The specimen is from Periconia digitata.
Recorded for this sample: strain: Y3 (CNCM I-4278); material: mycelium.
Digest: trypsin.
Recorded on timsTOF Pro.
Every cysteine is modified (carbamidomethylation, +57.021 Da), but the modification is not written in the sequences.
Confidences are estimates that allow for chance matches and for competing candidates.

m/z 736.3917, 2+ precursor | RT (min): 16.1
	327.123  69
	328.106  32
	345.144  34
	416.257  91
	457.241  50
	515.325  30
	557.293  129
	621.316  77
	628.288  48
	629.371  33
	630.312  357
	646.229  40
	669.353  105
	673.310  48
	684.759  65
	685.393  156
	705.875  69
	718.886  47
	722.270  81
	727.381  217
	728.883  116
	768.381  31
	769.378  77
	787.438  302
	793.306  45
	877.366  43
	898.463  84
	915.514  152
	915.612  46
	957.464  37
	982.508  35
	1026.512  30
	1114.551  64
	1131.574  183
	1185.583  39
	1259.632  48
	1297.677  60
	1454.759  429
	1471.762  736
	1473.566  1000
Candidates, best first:
#1 LVQDTQTGNVQIR 0.99
Error: -6.9 ppm | Explained intensity: 37% | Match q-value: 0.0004 | From protein: Superoxide dismutase (PDIGIT_LOCUS3559, A0A9W4XRW7) | Protein positions: 165-177 | Taxon: Periconia digitata | Neutral mass: 1470.769 Da | Cleavage: one end was not made by the enzyme | Stretches of unproven order: L1-V2, D4-T5, T7-G8, Q11-I12
Peaks accounted for: y3 (416.257) | y4 (515.325) | y5 (629.371) | y7 (787.438) | y8 (915.514) | y10 (1131.574) | y11 (1259.632) | y11++ (630.312) | b5 (557.293) | b9 (957.464) | b12 (1297.677) | y8-NH3 (898.463) | y10-NH3 (1114.551) | y11-H2O++ (621.316) | b7-H2O (768.381) | b7-NH3 (769.378) | prec-H2O++ (727.381)